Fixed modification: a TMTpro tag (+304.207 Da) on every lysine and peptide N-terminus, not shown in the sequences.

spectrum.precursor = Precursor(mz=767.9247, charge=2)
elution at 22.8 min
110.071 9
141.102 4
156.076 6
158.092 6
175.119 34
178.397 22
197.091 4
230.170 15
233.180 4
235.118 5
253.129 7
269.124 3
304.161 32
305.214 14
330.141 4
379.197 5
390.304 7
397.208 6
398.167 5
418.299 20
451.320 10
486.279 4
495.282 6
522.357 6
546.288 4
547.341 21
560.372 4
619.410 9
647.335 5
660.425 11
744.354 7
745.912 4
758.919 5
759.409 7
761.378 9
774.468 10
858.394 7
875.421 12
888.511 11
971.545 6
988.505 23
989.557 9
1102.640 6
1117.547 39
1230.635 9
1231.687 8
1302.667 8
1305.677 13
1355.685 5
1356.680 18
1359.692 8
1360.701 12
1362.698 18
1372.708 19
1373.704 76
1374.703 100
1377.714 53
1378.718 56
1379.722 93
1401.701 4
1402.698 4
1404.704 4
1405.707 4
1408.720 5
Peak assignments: {"175.119": "y1", "304.161": "y2", "546.288": "y4", "647.335": "y5", "761.378": "y6", "875.421": "y7", "988.505": "y8", "1117.547": "y9", "418.299": "b1", "547.341": "b2", "660.425": "b3", "774.468": "b4", "888.511": "b5", "989.557": "b6", "1102.640": "b7", "1231.687": "b8", "158.092": "y1-17", "744.354": "y6-17", "858.394": "y7-17", "971.545": "b6-18", "390.304": "a1", "758.919": "precursor-18^2", "759.409": "precursor-17^2", "330.141": "int NNT", "305.214": "whole tag"}
Shortlist:
* IEINNTLEER (99%)
Modifications: only the fixed ones | Formula: C59[13C]7H112N16[15N]2O23 | Monoisotopic mass: 1533.8323 Da | Precursor mass error: +1.6 ppm | Matched intensity: 33% | Protein match: V-type proton ATPase subunit E (VMA4, P22203) | Protein's organism: Saccharomyces cerevisiae

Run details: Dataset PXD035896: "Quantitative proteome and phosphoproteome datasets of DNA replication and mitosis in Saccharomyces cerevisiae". organism=Saccharomyces cerevisiae. Sample details: strain: W303; material: cells; genotype: wild type; medium: YEPD (yeast extract, peptone, glucose); method: TMT isobaric labelling. The enzyme used for digestion was trypsin. The technique used to fragment the peptides was HCD.